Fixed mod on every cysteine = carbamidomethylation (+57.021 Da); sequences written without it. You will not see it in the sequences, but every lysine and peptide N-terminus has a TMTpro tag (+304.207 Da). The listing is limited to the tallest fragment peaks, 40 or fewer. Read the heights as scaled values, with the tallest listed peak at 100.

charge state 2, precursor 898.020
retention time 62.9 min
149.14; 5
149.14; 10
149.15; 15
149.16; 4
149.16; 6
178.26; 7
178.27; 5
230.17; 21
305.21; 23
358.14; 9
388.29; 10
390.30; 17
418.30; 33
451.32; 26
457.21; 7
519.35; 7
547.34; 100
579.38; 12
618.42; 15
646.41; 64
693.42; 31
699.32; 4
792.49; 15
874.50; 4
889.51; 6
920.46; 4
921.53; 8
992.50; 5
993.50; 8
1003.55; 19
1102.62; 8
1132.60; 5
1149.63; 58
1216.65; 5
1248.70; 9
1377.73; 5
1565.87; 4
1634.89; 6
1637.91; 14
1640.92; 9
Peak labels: 305.21 = tag ion | 358.14 = internal PME | 390.30 = a1 | 418.30 = b1 | 451.32 = y1 | 457.21 = internal EVPM | 519.35 = a2 | 547.34 = b2 | 579.38 = y2 | 618.42 = a3 | 646.41 = b3 | 693.42 = y3 | 699.32 = internal PMEVNQ | 792.49 = y4 | 874.50 = b5 | 889.51 = prec-NH3 2+ | 921.53 = y5 | 1003.55 = b6 | 1102.62 = b7 | 1132.60 = y7-NH3 | 1149.63 = y7 | 1216.65 = b8 | 1248.70 = y8 | 1377.73 = y9
Interpretation: LEVPMEVNQK
Confidence: almost certain
Modified residues: only the fixed ones
Calculated mass: 1794.0207 Da
Matched intensity: 79%
Backbone bonds with an ion: 8 of 9
Protein match: Basal cell adhesion molecule (Bcam, Q9R069)
Residues: 185-194
Residues whose order the peaks leave open: P4-M5

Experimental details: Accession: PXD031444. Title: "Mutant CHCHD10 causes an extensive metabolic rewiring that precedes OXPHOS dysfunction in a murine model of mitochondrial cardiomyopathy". The sample was sourced from Mus musculus. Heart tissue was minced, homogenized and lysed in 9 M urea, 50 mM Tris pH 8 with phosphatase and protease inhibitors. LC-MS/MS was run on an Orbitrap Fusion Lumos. Sample details: material: heart. The proteins had been digested by trypsin. Spectra from Orbitrap Fusion Lumos, fragmentation method HCD.